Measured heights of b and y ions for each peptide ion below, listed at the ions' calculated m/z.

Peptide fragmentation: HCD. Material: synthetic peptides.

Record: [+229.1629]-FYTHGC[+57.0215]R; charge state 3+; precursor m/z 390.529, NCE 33
175.119 300 y1
265.119 440 y4^2+
315.642 30 y5^2+
335.150 70 y2
377.239 579 b1
389.708 30 b4^2+
392.171 999 y3
397.174 30 y6^2+
418.219 30 b5^2+
498.234 60 b6^2+
529.230 390 y4
540.302 490 b2
630.278 90 y5
641.350 340 b3
793.341 60 y6

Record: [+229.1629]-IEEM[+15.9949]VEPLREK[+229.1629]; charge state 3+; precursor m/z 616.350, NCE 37
253.163 20 y2^2+
331.213 30 y3^2+
343.254 170 b1
376.276 150 y1
436.282 999 y5^2+
472.297 160 b2
500.803 50 y6^2+
505.318 220 y2
550.337 100 y7^2+
601.339 260 b3
623.855 30 y8^2+
671.866 10 b9^2+
688.376 20 y9^2+
736.387 10 b10^2+
748.375 120 b4
752.898 40 y10^2+
847.443 110 b5
871.556 80 y5
976.486 70 b6
1000.599 20 y6
1099.667 20 y7
1471.766 40 b10

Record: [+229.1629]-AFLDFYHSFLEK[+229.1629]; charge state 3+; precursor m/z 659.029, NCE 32
301.207 30 b1
376.276 629 y1
448.276 50 b2
495.285 460 y6^2+
505.318 519 y2
562.292 509 b7^2+
576.816 50 y7^2+
605.808 500 b8^2+
618.402 490 y3
650.350 160 y8^2+
676.387 559 b4
679.343 160 b9^2+
735.885 90 b10^2+
765.471 579 y4
800.406 90 b11^2+
823.455 519 b5
852.503 999 y5
986.518 949 b6
989.562 150 y6

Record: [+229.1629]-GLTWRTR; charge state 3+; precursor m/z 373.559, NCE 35
175.119 639 y1
216.638 40 y3^2+
276.167 519 y2
287.192 889 b1
309.677 100 y4^2+
360.201 120 y5^2+
400.276 999 b2
416.743 90 y6^2+
422.256 90 b5^2+
432.268 50 y3
501.323 539 b3
618.347 40 y4
687.403 60 b4
719.395 60 y5
832.479 10 y6

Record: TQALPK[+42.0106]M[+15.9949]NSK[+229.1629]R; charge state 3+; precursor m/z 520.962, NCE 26
175.119 70 y1
230.114 939 b2
301.151 999 b3
310.208 30 y3^2+
341.200 30 b6^2+
414.235 280 b4
525.800 10 y6^2+
574.326 999 y7^2+
619.409 120 y3
630.868 190 y8^2+
666.387 739 y9^2+
730.416 20 y10^2+

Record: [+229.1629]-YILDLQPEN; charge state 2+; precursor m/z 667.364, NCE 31
133.061 60 y1
262.103 60 y2
359.156 669 y3
393.234 90 b1
506.318 180 b2
619.402 130 b3
734.429 749 b4
847.513 470 b5
975.571 999 b6

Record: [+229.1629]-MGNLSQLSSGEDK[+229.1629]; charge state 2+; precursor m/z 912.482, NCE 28
361.211 220 b1
376.276 999 y1
418.232 80 b2
491.303 170 y2
532.275 160 b3
620.345 50 y3
645.359 270 b4
677.367 100 y4
732.391 130 b5
764.399 120 y5
851.431 340 y6
860.450 200 b6
964.515 260 y7
973.534 180 b7
1092.573 80 y8
1179.605 170 y9
1292.690 50 y10
1333.662 90 b11
1448.689 330 b12
1463.754 90 y12